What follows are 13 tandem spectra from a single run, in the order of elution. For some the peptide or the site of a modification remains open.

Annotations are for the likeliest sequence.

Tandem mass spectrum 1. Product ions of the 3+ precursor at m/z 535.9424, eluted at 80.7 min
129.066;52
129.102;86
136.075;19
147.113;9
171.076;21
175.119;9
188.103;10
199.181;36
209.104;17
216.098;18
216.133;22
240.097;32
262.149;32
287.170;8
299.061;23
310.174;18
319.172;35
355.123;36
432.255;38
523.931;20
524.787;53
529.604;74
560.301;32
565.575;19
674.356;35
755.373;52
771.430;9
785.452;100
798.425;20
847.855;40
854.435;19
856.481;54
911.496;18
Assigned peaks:
| m/z | ion |
|---|---|
| 175.119 | y1 |
| 240.097 | b2-H2O |
| 262.149 | y2 |
| 319.172 | y3 |
| 355.123 | b3-H2O |
| 432.255 | y4 |
| 524.787 | y9++ |
| 529.604 | prec-H2O+++ |
| 560.301 | y10++ |
| 674.356 | y12++ |
| 798.425 | y7 |
| 911.496 | y8 |
Leading candidate: EQDLAHLQTHIGSR with an M+1 precursor
Confidence: 0.99

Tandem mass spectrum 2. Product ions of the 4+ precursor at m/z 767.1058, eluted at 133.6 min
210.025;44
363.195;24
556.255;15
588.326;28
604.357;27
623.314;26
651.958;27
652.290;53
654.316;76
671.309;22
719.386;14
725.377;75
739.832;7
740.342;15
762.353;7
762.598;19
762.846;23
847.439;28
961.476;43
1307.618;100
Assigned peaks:
| m/z | ion |
|---|---|
| 363.195 | b7++ |
| 556.255 | b15+++ |
| 588.326 | b6 |
| 604.357 | y5 |
| 671.309 | b12++ |
| 719.386 | y6 |
| 725.377 | b7 |
| 739.832 | b13++ |
| 762.353 | prec-NH3++++ |
| 762.598 | prec-NH3++++ 13C |
| 762.846 | prec-NH3++++ 13C2 |
| 847.439 | y8 |
| 961.476 | y9 |
Leading candidate: RAGFVGHPMQMEHMGFGTMNGADGRPFK with an M+2 precursor
Confidence: 0.90

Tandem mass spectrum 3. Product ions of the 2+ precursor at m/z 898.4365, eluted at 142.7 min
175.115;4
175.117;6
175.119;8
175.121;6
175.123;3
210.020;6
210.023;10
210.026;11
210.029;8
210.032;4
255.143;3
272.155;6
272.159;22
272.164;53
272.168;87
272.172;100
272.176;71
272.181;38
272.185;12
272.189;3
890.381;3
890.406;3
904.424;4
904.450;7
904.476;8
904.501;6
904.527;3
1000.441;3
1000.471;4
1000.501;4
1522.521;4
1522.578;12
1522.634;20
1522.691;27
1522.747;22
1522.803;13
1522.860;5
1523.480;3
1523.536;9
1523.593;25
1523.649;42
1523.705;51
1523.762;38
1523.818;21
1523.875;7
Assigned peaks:
| m/z | ion |
|---|---|
| 175.119 | y1 |
| 255.143 | y2-NH3 |
| 272.172 | y2 |
| 890.406 | y8 |
| 904.476 | b8 |
| 1522.691 | b14 |
Leading candidate: RILMAGFDGYPGEDPR with an M+2 precursor
Confidence: 0.30

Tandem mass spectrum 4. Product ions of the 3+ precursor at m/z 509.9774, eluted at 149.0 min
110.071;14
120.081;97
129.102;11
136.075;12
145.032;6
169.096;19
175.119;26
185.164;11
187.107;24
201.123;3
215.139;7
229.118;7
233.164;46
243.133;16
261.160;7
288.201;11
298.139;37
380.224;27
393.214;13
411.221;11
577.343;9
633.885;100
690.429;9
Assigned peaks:
| m/z | ion |
|---|---|
| 120.081 | F immonium |
| 175.119 | y1 |
| 201.123 | int. VT |
| 233.164 | a2 |
| 261.160 | b2 |
| 577.343 | y10++ |
| 633.885 | y11++ |
| 690.429 | y12++ |
Leading candidate: FLLGRPVTQLVQR with an M+1 precursor
Confidence: 0.85

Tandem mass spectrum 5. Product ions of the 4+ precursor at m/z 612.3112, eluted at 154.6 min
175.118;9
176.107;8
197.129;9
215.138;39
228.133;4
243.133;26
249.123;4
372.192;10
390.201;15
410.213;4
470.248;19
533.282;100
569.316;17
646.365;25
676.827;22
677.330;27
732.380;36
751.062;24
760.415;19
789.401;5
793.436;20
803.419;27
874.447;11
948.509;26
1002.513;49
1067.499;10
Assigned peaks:
| m/z | ion |
|---|---|
| 175.118 | y1 |
| 215.138 | a2 |
| 228.133 | int. VQ |
| 243.133 | b2 |
| 372.192 | b3-H2O |
| 390.201 | b3 |
| 470.248 | y4 |
| 569.316 | y5 |
| 732.380 | y6 |
| 803.419 | y7 |
| 874.447 | y8 |
| 1002.513 | y10 |
Leading candidate: ELFVQPASGDAGTAVGAAAYVSHAR with an M+1 precursor
Confidence: 0.90

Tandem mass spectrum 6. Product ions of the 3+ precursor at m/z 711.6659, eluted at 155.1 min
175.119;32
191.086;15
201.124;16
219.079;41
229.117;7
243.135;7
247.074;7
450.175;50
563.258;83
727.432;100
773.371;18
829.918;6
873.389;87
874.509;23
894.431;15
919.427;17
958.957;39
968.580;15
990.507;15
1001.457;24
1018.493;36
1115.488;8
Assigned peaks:
| m/z | ion |
|---|---|
| 175.119 | y1 |
| 243.135 | b2 |
| 450.175 | y3 |
| 563.258 | y4 |
| 873.389 | y6 |
| 919.427 | b8 |
| 1001.457 | y7 |
| 1018.493 | b9 |
| 1115.488 | y8 |
Leading candidate: IENRFN[Deamidated]GSVNQYFLC[Carbamidomethyl]DR
Confidence: 0.70
Next best: IEN[Deamidated]RFNGSVNQYFLC[Carbamidomethyl]DR (confidence 0.20)

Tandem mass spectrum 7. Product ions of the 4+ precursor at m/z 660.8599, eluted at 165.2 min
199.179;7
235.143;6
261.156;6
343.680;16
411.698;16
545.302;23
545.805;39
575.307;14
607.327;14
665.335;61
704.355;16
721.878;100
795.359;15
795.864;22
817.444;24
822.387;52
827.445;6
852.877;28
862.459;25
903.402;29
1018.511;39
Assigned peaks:
| m/z | ion |
|---|---|
| 261.156 | y2 |
| 343.680 | y6-H2O++ |
| 575.307 | y5 |
| 665.335 | b11++ |
| 704.355 | y6 |
| 721.878 | b12++ |
| 817.444 | y7 |
| 862.459 | b15++ |
Leading candidate: RADFILYHQANLPIAVIEAKDNK with an M+1 precursor
Confidence: 0.90

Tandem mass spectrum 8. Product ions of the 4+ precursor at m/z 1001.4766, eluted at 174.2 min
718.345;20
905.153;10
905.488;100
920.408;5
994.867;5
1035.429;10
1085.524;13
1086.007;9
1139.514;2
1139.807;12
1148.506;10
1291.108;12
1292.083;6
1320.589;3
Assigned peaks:
| m/z | ion |
|---|---|
| 718.345 | y6 |
| 920.408 | y8 |
| 1035.429 | y9 |
| 1085.524 | b20++ |
| 1139.514 | y20++ |
| 1148.506 | y10 |
| 1291.108 | b24++ |
| 1320.589 | y12 |
Leading candidate: HATDLGC[Carbamidomethyl]GPGNSTEVLLQRYPDAQVTALDSDPDMIDK with an M+3 precursor
Confidence: 0.60

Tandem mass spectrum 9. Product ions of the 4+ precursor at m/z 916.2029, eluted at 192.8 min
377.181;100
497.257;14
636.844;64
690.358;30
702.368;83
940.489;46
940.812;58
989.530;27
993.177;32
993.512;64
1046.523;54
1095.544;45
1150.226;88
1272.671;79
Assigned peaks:
| m/z | ion |
|---|---|
| 377.181 | b3 |
| 497.257 | y4 |
| 636.844 | y11++ |
| 702.368 | y12++ |
| 940.489 | y25+++ |
| 989.530 | y8 |
| 993.177 | y27+++ |
| 993.512 | y27+++ 13C |
| 1046.523 | y28+++ |
| 1095.544 | y29+++ |
| 1272.671 | y11 |
Leading candidate: NVYFC[Carbamidomethyl]SAAPAVRYPNVYGIDMPSVHELIAHNR with an M+1 precursor
Confidence: 0.85

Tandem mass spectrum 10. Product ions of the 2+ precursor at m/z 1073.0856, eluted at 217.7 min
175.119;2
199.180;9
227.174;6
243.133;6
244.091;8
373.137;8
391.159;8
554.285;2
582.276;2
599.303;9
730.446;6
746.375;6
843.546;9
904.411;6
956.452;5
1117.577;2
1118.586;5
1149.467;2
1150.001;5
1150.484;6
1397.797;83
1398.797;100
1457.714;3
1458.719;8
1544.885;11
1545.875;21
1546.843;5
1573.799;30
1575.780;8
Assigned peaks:
| m/z | ion |
|---|---|
| 199.180 | a2 |
| 227.174 | b2 |
| 373.137 | int. ENE |
| 391.159 | int. NEF |
| 582.276 | b5-NH3 |
| 599.303 | b5 |
| 730.446 | y6 |
| 746.375 | b6 |
| 843.546 | y7 |
| 1397.797 | y12 |
| 1398.797 | y12 13C |
| 1544.885 | y13 |
| 1545.875 | y13 13C |
Leading candidate: LLENEFPESQILTQQILK with an M+2 precursor
Confidence: 0.90

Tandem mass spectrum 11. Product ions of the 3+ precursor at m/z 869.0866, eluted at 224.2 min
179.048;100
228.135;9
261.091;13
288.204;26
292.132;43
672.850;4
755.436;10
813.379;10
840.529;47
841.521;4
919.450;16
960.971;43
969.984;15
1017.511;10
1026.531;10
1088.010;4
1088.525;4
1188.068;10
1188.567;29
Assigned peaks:
| m/z | ion |
|---|---|
| 179.048 | y1 |
| 228.135 | int. LN |
| 261.091 | int. ME |
| 292.132 | y2 |
| 813.379 | b15++ |
| 919.450 | b17++ |
| 960.971 | b18-H2O++ |
| 969.984 | b18++ |
| 1017.511 | b19-H2O++ |
| 1026.531 | b19++ |
Leading candidate: LSLGHSLNAKEC[Carbamidomethyl]AEDLVTLMEIC[Carbamidomethyl] with an M+2 precursor
Confidence: 0.90

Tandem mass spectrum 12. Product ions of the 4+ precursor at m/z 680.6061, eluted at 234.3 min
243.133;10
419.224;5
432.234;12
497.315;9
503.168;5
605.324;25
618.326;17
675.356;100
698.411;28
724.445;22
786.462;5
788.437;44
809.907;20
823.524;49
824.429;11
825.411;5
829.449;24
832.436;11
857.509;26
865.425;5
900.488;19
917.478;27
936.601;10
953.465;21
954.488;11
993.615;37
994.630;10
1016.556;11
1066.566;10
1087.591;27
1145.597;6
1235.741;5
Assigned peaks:
| m/z | ion |
|---|---|
| 698.411 | b6 |
| 809.907 | y14++ |
| 829.449 | b7 |
| 832.436 | y7 |
| 865.425 | y15-NH3++ |
| 900.488 | b8 |
| 954.488 | b9-NH3 |
| 1016.556 | y9 |
| 1145.597 | y10 |
Leading candidate: KVIIDEMAAQGVMWEALAEEVEKK with an M+2 precursor
Confidence: 0.90

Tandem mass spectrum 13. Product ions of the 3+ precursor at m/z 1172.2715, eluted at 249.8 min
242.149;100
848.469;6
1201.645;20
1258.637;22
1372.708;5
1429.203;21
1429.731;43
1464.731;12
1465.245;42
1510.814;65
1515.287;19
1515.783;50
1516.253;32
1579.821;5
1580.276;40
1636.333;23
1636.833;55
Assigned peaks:
| m/z | ion |
|---|---|
| 242.149 | b2 |
| 848.469 | y18++ |
| 1429.731 | y28++ |
| 1465.245 | y29++ |
| 1510.814 | y16 |
| 1515.783 | y30++ |
| 1580.276 | y31++ |
| 1636.833 | y32++ |
Leading candidate: LQIETADN[Deamidated]LDELYDALGKPSGPVLAAAGLVSSER with an M+1 precursor
Confidence: 0.55
Next best: LQIETADNLDELYDALGKPSGPVLAAAGLVSSER with an M+2 precursor (confidence 0.05)
The 1 Da shift has two readings: isotope or deamidation.

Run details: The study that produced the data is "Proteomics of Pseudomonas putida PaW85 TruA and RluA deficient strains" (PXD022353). The biological material was derived from Pseudomonas putida KT2440. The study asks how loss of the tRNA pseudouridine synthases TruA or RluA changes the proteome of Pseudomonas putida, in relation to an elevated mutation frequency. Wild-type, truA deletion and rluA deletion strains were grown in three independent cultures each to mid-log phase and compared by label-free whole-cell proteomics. Sample conditions: strain: PaW85 (KT2440 isogenic); material: whole cells; genotype: wild type; medium: M9 glucose + casamino acids; time: mid-log phase. Digested with trypsin. Instrument of acquisition: LTQ Orbitrap XL.